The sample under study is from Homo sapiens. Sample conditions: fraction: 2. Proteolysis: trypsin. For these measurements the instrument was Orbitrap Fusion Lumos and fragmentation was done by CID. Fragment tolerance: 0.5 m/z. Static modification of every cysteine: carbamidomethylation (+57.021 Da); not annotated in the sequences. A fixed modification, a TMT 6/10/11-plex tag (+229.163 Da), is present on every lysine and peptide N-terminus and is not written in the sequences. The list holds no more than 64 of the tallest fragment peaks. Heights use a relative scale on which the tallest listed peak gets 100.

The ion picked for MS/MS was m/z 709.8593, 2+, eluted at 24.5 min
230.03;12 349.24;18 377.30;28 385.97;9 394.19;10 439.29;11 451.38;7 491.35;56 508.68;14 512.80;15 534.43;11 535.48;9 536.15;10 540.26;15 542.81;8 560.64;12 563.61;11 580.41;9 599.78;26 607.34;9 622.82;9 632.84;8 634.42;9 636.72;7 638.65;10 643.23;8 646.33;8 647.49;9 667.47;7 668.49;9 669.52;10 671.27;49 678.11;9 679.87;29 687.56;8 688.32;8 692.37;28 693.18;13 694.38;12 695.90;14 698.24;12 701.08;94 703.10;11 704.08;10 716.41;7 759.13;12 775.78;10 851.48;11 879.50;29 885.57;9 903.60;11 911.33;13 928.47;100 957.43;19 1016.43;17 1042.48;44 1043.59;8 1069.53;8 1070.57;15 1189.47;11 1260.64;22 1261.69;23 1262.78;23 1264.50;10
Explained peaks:
m/z 540.26: y(4)
m/z 928.47: y(7)
m/z 1042.48: y(8)
m/z 377.30: b(1)
m/z 491.35: b(2)
m/z 716.41: b(4)
m/z 879.50: b(5)
m/z 1016.43: b(6)
m/z 349.24: a(1)
m/z 851.48: a(5)
m/z 701.08: precursor-H2O++
m/z 1043.59: y(8) 13C
ID: FNPQYHNNR, almost certain, 99%
Molecular formula: C60[13C]4H92N19[15N]O17 | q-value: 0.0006